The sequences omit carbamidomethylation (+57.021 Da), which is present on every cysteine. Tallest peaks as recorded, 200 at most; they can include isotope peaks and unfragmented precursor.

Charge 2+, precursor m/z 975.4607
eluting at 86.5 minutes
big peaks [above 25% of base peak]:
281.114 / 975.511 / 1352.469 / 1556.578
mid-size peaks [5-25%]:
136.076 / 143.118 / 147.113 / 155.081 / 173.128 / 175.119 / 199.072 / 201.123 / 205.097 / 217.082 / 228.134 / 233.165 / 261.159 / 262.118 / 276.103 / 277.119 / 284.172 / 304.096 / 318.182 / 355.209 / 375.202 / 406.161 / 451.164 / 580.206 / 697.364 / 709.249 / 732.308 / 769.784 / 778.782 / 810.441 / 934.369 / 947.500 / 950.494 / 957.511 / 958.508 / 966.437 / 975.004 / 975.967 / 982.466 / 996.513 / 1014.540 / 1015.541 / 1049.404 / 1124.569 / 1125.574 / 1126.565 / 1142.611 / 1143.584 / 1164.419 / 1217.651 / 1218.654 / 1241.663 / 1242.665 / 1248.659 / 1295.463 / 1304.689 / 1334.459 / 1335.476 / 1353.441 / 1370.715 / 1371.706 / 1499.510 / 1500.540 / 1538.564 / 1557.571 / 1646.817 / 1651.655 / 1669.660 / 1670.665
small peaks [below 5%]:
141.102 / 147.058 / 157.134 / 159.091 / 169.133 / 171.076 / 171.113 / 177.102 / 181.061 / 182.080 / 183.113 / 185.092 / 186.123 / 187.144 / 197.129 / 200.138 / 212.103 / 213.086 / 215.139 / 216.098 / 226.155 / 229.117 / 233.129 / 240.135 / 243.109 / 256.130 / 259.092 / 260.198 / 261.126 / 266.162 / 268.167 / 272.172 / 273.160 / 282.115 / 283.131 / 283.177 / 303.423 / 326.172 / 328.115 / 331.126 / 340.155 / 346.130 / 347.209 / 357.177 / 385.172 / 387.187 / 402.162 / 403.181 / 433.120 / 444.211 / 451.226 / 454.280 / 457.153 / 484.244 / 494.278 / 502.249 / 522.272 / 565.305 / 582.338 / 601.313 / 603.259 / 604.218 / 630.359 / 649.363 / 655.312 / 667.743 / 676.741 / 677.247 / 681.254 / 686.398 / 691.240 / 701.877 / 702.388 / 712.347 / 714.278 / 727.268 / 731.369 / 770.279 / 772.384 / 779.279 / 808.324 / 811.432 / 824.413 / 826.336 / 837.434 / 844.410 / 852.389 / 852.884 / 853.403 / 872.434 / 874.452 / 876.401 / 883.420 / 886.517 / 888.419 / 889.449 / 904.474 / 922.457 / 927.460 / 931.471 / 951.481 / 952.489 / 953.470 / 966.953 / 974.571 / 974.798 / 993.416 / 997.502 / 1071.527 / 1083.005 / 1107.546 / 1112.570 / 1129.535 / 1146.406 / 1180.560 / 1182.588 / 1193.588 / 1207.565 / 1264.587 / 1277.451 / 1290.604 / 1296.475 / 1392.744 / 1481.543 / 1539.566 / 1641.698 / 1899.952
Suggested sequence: CE(me)FEEVQGFLDQVAHK, 0.90
Formula: C86H128N22O28S; Intensity explained: 18%; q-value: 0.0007; From protein: Large ribosomal subunit protein uL16m (MRPL16, Q9NX20); Protein positions: 167-182; Organism: Homo sapiens; Measured neutral mass: 1948.907 Da; Residues the ladder does not order: C1-E2
Annotated peaks: 147.113 y1, 266.162 y2-H2O, 276.103 a2, 284.172 y2, 304.096 b2, 318.182 internal GFL, 355.209 y3, 357.177 internal EVQ, 406.161 internal FEE, 451.164 b3, 454.280 y4, 565.305 y5-NH3, 580.206 b4, 582.338 y5, 681.254 a5, 691.240 b5-H2O, 697.364 y6, 709.249 b5, 808.324 b6, 810.441 y7, 957.511 y8, 958.508 y8 13C, 997.502 y9-NH3, 1014.540 y9, 1015.541 y9 13C, 1125.574 y10-NH3, 1241.663 y11, 1242.665 y11 13C, 1370.715 y12, 1646.817 y14

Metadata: Taxonomy: Homo sapiens. Sample details: material: anti-Flag immunoprecipitate from whole-cell lysate; extract: Flag affinity pull-down, SDS-PAGE gel bands. The proteins were cleaved with trypsin. Instrument: Q Exactive HF; fragmentation: HCD.